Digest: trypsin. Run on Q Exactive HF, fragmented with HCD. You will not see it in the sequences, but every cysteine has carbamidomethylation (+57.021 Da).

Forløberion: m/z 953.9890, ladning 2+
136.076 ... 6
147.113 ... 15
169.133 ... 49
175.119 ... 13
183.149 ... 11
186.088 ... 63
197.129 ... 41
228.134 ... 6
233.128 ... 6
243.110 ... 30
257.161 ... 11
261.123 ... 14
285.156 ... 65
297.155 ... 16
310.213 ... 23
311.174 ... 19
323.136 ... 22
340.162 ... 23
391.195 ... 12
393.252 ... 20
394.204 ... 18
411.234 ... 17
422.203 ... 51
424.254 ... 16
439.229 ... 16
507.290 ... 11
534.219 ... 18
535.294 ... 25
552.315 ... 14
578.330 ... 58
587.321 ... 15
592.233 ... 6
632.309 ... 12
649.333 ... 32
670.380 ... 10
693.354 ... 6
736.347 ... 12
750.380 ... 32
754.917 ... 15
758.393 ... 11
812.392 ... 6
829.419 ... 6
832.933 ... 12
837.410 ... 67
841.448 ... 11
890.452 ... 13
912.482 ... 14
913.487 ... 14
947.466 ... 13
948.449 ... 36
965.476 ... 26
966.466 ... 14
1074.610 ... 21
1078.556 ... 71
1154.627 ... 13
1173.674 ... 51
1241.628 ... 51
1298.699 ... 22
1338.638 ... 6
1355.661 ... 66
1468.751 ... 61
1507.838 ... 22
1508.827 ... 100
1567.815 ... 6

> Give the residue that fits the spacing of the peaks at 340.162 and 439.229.
The spacing of 99.067 matches valine (V), whose residue mass is 99.068.

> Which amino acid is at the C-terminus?
Lysine [K].

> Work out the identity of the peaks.
y1 at 147.11, y3 at 393.25, y5 at 578.33, y6 at 693.35, y7 at 750.38, y8 at 837.41, y9 at 965.48, y10 at 1078.56, y11 at 1241.63, y12 at 1355.66, y13 at 1468.75, y14 at 1567.82, y15^2+ at 832.93, b3 at 243.11, b4 at 340.16, b5 at 439.23, b6 at 552.32, b8 at 829.42, y9-H2O at 947.47, y9-NH3 at 948.45, y12-NH3 at 1338.64, b4-NH3 at 323.14, b5-NH3 at 422.20, b6-NH3 at 535.29, b7-NH3 at 649.33, b8-NH3 at 812.39, a5 at 411.23, int PV-CO at 169.13, int GQ at 186.09, int PV at 197.13, int LN at 228.13, int PVL at 310.21, int NPV at 311.17, int NPVL at 424.25, int PVLNY at 587.32, imm Y at 136.08

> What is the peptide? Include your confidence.
AGNPVLNYLQSGDGQFVK, probability 99%

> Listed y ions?
y1, y3, y5, y6, y7, y8, y9, y10, y11, y12, y13, y14 and y15.